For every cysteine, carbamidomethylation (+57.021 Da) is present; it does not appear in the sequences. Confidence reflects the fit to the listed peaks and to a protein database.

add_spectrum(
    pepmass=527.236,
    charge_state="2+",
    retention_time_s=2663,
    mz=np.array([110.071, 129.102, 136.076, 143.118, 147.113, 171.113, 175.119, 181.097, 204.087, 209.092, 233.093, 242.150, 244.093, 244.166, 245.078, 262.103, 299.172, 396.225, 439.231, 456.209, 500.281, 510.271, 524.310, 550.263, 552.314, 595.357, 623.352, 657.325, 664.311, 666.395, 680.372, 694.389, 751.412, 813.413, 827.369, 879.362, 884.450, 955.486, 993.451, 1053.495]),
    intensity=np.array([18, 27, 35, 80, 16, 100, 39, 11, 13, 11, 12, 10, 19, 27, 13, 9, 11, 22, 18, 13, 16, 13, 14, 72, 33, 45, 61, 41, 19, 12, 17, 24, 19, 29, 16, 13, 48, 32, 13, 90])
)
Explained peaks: 175.119 -> y_1, 550.263 -> y_4, 664.311 -> y_5, 827.369 -> y_6, 879.362 -> b_7, 209.092 -> b_2-H2O, 136.076 -> imm. Y
Top candidate: EPYNPYDR
Confidence: 95%
Not ruled out: -
Modifications: none
Chemical formula: C47H64N12O16
Backbone bonds with an ion: 4 of 7
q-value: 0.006
Stretches of unproven order: E1-P2, P5-D7

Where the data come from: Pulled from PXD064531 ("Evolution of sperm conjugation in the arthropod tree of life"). Sample conditions: organism: Lepyronia quadrangularis; material: spermatostyles (pooled from several males); extract: SDS-PAGE gel slice, in-gel tryptic digest; fraction: gel slice 3. The protein sample was treated with trypsin for digestion. The experiment used Orbitrap Fusion Lumos as its mass spectrometer.